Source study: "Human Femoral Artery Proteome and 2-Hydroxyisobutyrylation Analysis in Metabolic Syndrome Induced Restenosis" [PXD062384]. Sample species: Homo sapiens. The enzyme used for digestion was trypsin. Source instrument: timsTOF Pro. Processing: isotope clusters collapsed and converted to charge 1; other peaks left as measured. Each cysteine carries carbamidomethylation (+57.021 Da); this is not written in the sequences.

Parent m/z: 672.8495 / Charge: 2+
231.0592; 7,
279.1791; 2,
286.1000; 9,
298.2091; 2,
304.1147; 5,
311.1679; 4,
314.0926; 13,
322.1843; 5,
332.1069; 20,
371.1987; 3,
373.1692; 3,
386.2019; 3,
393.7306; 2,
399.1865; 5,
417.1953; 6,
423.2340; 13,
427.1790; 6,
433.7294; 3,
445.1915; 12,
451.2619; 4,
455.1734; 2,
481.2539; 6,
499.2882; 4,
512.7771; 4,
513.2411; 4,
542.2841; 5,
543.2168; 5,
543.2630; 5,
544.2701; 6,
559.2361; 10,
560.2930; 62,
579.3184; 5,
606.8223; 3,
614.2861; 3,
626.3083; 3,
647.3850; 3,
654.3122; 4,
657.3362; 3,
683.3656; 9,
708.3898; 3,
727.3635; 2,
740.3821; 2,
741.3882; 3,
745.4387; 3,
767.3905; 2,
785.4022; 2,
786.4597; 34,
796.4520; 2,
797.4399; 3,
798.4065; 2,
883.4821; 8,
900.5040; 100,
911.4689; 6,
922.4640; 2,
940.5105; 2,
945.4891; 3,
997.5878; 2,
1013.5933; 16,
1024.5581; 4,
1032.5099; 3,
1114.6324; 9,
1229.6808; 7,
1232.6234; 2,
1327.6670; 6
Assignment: DN(+0.98)TINLIHTFR
Estimated confidence: 0.98
Mods: deamidation on N2; Chemical formula: C59H93N17O19; Precursor error: +0.8 ppm; Bond coverage: 8 of 10; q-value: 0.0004; From protein: Actin-related protein 2/3 complex subunit 2 (ARPC2, O15144); Residues: 238-248; Observed mass: 1343.684 Da
Assignments:
m/z 231.0592: b2
m/z 304.1147: a3
m/z 314.0926: b3-H2O
m/z 322.1843: y2
m/z 332.1069: b3
m/z 393.7306: y6++
m/z 417.1953: a4
m/z 423.2340: y3
m/z 427.1790: b4-H2O
m/z 445.1915: b4
m/z 542.2841: y4-H2O
m/z 543.2630: y4-NH3
m/z 559.2361: b5
m/z 560.2930: y4
m/z 606.8223: y10-NH3++
m/z 654.3122: b6-H2O
m/z 767.3905: b7-H2O
m/z 785.4022: b7
m/z 786.4597: y6
m/z 883.4821: y7-NH3
m/z 900.5040: y7
m/z 922.4640: b8
m/z 1013.5933: y8
m/z 1114.6324: y9
m/z 1229.6808: y10